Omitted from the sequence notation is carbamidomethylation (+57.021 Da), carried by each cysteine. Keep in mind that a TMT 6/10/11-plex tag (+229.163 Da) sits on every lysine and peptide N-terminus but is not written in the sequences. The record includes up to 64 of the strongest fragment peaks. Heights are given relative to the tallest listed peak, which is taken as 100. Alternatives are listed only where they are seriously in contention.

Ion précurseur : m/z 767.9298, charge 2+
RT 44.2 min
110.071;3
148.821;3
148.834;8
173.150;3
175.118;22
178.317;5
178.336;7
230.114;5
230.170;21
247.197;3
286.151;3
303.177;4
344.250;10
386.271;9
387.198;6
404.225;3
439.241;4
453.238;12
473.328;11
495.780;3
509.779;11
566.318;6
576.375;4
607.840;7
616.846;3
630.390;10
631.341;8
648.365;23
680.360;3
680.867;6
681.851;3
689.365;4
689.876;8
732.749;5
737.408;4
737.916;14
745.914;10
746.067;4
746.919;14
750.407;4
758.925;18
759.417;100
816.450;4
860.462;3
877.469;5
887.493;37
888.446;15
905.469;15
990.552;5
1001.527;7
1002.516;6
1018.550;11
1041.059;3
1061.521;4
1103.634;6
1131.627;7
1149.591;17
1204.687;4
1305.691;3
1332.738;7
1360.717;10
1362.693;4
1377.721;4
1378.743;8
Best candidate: RFDAGELITQR
Match confidence: secure
Other contenders: none
Modified residues: only the fixed ones
Molecular formula: C64[13C]4H112N19[15N]O20
Bond coverage: 9 of 10
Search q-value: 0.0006
From protein: Prohibitin 1 (PHB1, P35232)
Organism: Homo sapiens
Peaks accounted for: precursor-NH3++ at 759.417; y8 at 887.493; b3 at 648.365; y1 at 175.118; cleaved tag at 230.170; precursor-H2O++ at 758.925; y10 at 1149.591; b6 at 905.469; b6-NH3 at 888.446; b6++ at 453.238; b7 at 1018.550; b7++ at 509.779; b10 at 1360.717; y5 at 630.390; b1 at 386.271; b3-NH3 at 631.341; b7-NH3 at 1001.527; b8 at 1131.627; a10 at 1332.738; b9-H2O++ at 607.840; y3-NH3 at 387.198; b8++ at 566.318; b10++ at 680.867; y9 at 1002.516; a8 at 1103.634; internal TQ at 230.114; a6 at 877.469; a7 at 990.552; y2 at 303.177; y7 at 816.450; y3 at 404.225; y2-NH3 at 286.151; b9++ at 616.846

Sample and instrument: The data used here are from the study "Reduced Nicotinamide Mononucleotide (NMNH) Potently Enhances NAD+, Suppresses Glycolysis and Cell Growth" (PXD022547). The biological source of the sample is Homo sapiens. The protease used was trypsin. The fragmentation method was HCD, and the measurements were made on Orbitrap Fusion Lumos.